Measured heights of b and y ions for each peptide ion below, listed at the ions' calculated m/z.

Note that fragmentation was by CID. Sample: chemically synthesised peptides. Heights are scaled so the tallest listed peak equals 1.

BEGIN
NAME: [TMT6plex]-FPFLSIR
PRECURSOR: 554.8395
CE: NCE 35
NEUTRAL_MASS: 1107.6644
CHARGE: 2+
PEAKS
175.119	0.10 = y1+
288.203	0.01 = y2+
375.235	0.02 = y3+
377.239	0.43 = b1+
474.291	0.01 = b2+
488.319	0.02 = y4+
621.360	0.14 = b3+
635.388	0.02 = y5+
732.440	1.00 = y6+
734.444	0.23 = b4+
821.476	0.29 = b5+
934.560	0.13 = b6+
END

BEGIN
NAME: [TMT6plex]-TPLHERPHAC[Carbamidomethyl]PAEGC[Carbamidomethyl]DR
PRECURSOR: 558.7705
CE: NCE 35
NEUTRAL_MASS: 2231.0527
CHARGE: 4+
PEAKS
175.119	0.02 = y1+
331.218	0.03 = b1+
339.710	0.04 = b4++
399.895	0.12 = b8+++
402.669	0.48 = y7++
404.232	0.03 = b5++
423.574	0.13 = b9+++
450.177	0.02 = y3+
476.917	1.00 = b10+++
482.684	0.15 = y8++
507.198	0.27 = y4+
509.268	0.09 = b11+++
518.203	0.02 = y9++
532.947	0.39 = b12+++
541.355	0.09 = b3+
575.961	0.20 = b13+++
594.968	0.03 = b14+++
599.338	0.40 = b8++
635.259	0.38 = y11++
636.241	0.40 = y5+
648.312	0.02 = b15+++
686.654	0.18 = b16+++
707.278	0.14 = y6+
713.309	0.02 = y12++
714.872	0.45 = b10++
777.830	0.09 = y13++
798.917	0.07 = b12++
804.331	0.50 = y7+
807.456	0.02 = b5+
846.360	0.03 = y14++
863.438	0.01 = b13++
964.361	0.01 = y8+
END

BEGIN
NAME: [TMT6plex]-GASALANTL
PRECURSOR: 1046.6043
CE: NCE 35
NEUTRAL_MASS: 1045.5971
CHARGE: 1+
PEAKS
358.229	0.10 = b2+
445.261	0.27 = b3+
516.298	0.60 = b4+
629.382	1.00 = b5+
700.419	0.94 = b6+
814.462	0.99 = b7+
915.510	0.85 = b8+
END

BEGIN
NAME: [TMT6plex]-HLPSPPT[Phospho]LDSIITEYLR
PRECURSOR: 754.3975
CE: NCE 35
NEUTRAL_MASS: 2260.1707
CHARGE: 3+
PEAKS
288.203	0.02 = y2+
332.703	0.02 = b4++
367.229	0.06 = b1+
381.229	0.03 = b5++
429.755	0.02 = b6++
451.266	0.07 = y3+
480.313	0.18 = b2+
520.262	0.03 = b7++
555.295	0.02 = y9++
576.804	0.07 = b8++
577.366	0.04 = b3+
580.309	0.10 = y4+
611.838	0.03 = y10++
634.318	0.25 = b9++
664.398	1.00 = b4+
677.834	0.08 = b10++
681.357	0.34 = y5+
702.345	0.06 = y11++
734.376	0.13 = b11++
790.918	0.17 = b12++
794.441	0.53 = y6+
799.397	0.81 = y13++
841.442	0.02 = b13++
842.913	0.10 = y14++
858.503	0.01 = b6+
891.440	0.10 = y15++
905.963	0.06 = b14++
907.525	0.14 = y7+
947.982	0.01 = y16++
987.495	0.05 = b15++
994.557	0.26 = y8+
1044.037	0.04 = b16++
1109.584	0.23 = y9+
1222.668	0.07 = y10+
1403.682	0.02 = y11+
1500.734	0.03 = y12+
END

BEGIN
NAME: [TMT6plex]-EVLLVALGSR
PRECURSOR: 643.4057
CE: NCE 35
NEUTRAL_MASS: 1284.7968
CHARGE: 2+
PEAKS
262.151	0.02 = y2+
319.172	0.09 = y3+
358.227	0.06 = y7++
359.213	0.77 = b1+
414.769	0.01 = y8++
432.257	0.14 = y4+
458.281	0.63 = b2+
503.294	0.34 = y5+
571.365	0.67 = b3+
602.362	0.42 = y6+
684.449	0.94 = b4+
715.446	0.50 = y7+
783.518	0.85 = b5+
828.530	0.80 = y8+
854.555	1.00 = b6+
927.599	0.83 = y9+
967.639	0.37 = b7+
1024.660	0.16 = b8+
1111.692	0.12 = b9+
END

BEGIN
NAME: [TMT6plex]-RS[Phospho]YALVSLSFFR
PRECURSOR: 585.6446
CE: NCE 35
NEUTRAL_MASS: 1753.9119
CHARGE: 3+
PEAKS
193.639	0.02 = b1++
277.138	0.03 = b2++
358.670	0.05 = b3++
386.271	0.01 = b1+
394.189	0.21 = b4++
428.240	0.02 = y7++
450.731	0.25 = b5++
469.256	0.04 = y3+
484.782	0.01 = y8++
500.265	0.16 = b6++
520.300	0.02 = y9++
543.781	0.04 = b7++
553.270	1.00 = b2+
556.288	0.13 = y4+
600.323	0.02 = b8++
643.839	0.01 = b9++
669.372	0.06 = y5+
756.404	0.27 = y6+
787.370	0.02 = b4+
790.907	0.02 = b11++
855.472	0.17 = y7+
900.454	0.02 = b5+
968.556	0.09 = y8+
1039.594	0.02 = y9+
1202.657	0.02 = y10+
END